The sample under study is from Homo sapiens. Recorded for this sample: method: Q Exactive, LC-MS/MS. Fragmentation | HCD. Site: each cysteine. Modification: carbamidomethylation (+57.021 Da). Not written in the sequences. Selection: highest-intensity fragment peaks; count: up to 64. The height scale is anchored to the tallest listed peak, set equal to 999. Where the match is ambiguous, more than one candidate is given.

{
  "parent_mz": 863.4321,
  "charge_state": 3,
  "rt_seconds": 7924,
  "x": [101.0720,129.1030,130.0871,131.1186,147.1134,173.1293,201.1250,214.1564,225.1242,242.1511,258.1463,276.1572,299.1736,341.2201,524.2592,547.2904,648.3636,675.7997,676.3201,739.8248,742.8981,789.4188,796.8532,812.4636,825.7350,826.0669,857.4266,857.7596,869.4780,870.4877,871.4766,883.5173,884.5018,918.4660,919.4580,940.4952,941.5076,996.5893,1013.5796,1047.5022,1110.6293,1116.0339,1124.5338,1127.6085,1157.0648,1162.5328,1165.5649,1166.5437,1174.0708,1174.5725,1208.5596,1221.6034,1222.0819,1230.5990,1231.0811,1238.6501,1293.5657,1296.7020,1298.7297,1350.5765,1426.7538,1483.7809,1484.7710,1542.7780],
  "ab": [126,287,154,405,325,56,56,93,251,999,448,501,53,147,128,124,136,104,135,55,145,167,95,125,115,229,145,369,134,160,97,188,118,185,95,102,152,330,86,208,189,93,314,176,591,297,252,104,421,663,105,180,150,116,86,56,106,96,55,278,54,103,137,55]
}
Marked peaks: {"y1+": 147.11, "y2+": 276.16, "y4+": 547.29, "y5+": 676.32, "y6+": 789.42, "y7+": 918.47, "y8+": 1047.50, "y8++": 524.26, "y9+": 1162.53, "y10+": 1293.57, "y11+": 1350.58, "y11++": 675.80, "y12++": 739.82, "y13++": 796.85, "y19++": 1124.53, "y20++": 1174.07, "y21+++": 825.74, "b2+": 242.15, "b3+": 341.22, "b7+": 812.46, "b8+": 883.52, "b9+": 996.59, "b10+": 1110.63, "b12++": 648.36, "b13+": 1426.75, "b20++": 1157.06, "b21++": 1221.60, "y1-H2O+": 129.10, "y1-NH3+": 130.09, "y2-H2O+": 258.15, "y19-NH3++": 1116.03, "y20-NH3++": 1165.56, "b2-NH3+": 225.12, "a2+": 214.16, "p-H2O+++": 857.43, "p-NH3+++": 857.76, "internal-VT-CO": 173.13, "internal-VT": 201.13, "internal-AIN": 299.17, "imm. Q": 101.07, "y21+++ isotope": 826.07, "y20++ isotope": 1174.57}
Likeliest peptide: LQVTVRDAINQGMDEELERDEK
Chance of being right: 0.99
Modifications: none
Chemical formula: C106H178N32O41S
Share of listed intensity explained: 78%
Protein: Pyruvate dehydrogenase E1 component subunit beta, mitochondrial (PDHB, P11177)
Protein's organism: Homo sapiens